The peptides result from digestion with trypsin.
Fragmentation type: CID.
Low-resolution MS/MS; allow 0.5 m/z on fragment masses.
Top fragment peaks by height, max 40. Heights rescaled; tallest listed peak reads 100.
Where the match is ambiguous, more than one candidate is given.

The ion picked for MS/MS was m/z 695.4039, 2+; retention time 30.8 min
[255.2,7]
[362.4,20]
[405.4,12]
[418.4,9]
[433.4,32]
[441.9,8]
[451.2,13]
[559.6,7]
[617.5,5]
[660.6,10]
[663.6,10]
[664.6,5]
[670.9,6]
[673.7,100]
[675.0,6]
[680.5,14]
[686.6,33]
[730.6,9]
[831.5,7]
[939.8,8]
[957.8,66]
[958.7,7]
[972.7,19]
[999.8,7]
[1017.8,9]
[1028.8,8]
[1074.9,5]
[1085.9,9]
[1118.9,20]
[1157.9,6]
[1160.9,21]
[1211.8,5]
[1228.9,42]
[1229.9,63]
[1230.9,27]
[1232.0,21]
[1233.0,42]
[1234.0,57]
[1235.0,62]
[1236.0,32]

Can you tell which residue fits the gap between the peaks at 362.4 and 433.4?
Subtraction gives 71.0, which matches the residue mass of alanine (A) (71.0).

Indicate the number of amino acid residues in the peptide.
Number of residues: 11.

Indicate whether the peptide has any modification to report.
Yes, record a TMTpro tag on the N-terminus.

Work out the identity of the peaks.
957.8 → y9+
686.6 → parent-H2O++
433.4 → b2+
362.4 → b1+
1118.9 → b9+
405.4 → a2+
660.6 → y6+
730.6 → b5+
1017.8 → b8+
939.8 → y9-H2O+
1028.8 → y10+
559.6 → y5+
958.7 → y9+ iso1
999.8 → b8-H2O+
617.5 → b4+

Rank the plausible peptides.
[TMTpro]-GAPSITSVTPR
Estimated confidence: 99%

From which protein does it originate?
TRAF family member-associated NF-kappa-B activator (TANK, Q92844), residues 205 to 215.

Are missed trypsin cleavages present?
None present.

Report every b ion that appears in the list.
b1, b2, b4, b5, b8 and b9.